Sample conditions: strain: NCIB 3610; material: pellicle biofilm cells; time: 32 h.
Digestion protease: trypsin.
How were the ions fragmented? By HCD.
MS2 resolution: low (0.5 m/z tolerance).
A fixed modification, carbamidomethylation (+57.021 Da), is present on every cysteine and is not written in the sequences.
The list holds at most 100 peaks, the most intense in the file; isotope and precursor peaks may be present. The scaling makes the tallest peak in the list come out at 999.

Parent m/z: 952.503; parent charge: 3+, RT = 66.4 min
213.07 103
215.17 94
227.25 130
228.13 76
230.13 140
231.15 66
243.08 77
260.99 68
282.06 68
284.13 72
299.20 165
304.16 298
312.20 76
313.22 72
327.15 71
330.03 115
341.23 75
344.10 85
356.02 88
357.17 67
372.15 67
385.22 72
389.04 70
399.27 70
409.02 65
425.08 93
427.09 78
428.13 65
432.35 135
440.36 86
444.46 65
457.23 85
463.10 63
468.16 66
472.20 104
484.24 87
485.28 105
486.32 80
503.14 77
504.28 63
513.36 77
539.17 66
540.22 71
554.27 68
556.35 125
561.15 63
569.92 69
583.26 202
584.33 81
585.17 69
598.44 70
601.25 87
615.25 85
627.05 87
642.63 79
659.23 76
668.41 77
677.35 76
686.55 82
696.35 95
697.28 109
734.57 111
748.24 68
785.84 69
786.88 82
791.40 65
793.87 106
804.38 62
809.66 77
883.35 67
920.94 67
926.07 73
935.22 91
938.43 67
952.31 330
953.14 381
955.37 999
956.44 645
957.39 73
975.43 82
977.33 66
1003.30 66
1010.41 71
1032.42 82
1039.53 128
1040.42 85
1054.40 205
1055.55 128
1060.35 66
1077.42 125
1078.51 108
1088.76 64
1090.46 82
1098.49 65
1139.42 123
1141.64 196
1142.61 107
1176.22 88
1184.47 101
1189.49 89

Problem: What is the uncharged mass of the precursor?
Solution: The expression (m/z − 1.00728) × 3 evaluates to 2854.487 Da.

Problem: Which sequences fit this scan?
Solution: KQQVVLLDDVFSITQSVPYYLDER (confidence 99%)

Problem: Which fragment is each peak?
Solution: y7 (955.37), y7 M+1 (956.44), y2 (304.16), y8 (1054.40), b5 (583.26), y9 (1141.64), b9 (1039.53), y8 M+1 (1055.55), b13-H2O(2+) (734.57), y9 M+1 (1142.61), b14(2+) (793.87), b6 (696.35), b4 (484.24), b9 M+1 (1040.42), b5 M+1 (584.33), b7 (809.66), b3 (385.22), y13(2+) (785.84)

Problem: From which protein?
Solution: Endospore coat-associated protein YheC (yheC, O07544), residues 271 to 294.

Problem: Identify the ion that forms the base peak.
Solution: The ion y7 accounts for m/z 955.37: the last 7 residues (PYYLDER), charge 1+.

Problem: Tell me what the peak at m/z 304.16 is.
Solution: The peak at m/z 304.16 is y2: the last 2 residues (ER), charge 1+.